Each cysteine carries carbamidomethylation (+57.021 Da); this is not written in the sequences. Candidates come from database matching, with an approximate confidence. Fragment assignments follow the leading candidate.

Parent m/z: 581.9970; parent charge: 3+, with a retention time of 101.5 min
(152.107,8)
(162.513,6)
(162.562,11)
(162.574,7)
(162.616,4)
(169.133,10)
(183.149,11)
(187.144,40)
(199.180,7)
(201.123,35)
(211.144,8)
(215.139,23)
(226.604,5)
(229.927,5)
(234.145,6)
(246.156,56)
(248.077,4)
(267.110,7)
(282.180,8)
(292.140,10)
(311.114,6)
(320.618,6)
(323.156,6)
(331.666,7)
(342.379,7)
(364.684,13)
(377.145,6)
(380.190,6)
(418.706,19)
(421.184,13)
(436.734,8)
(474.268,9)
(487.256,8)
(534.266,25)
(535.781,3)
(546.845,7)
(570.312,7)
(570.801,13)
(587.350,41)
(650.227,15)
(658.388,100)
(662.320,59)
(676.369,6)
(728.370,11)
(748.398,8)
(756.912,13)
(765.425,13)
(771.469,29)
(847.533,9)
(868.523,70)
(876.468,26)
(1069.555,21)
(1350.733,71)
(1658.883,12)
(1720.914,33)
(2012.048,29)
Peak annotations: 183.149 = int(PL-CO); 187.144 = a2; 211.144 = int(PL); 215.139 = b2; 246.156 = y2; 267.110 = int(HE); 282.180 = int(PLA); 292.140 = int(PGH); 380.190 = int(HEL); 421.184 = int(PGHE); 474.268 = y4; 487.256 = b9²⁺; 534.266 = int(PGHEL); 570.312 = b11-H2O²⁺; 570.801 = b11-NH3²⁺; 587.350 = y5; 658.388 = y6; 748.398 = b7; 756.912 = y14-NH3²⁺; 765.425 = y14²⁺; 771.469 = y7; 868.523 = y8
Proposed sequence: LTPGHELQPLALIDAR, very high, 99%
Modifications: none
Monoisotopic mass: 1742.9679 Da
Precursor mass error: +0.7 ppm
Matched intensity: 51%
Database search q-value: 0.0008
Order not fixed by the main ion series: L1-T2, P3-L7, I13-D14, A15-R16

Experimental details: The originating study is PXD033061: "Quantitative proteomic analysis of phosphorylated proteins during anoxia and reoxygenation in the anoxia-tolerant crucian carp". Sample species: Carassius carassius. The peptides come from proteins digested with trypsin. Analysis was carried out on Q Exactive.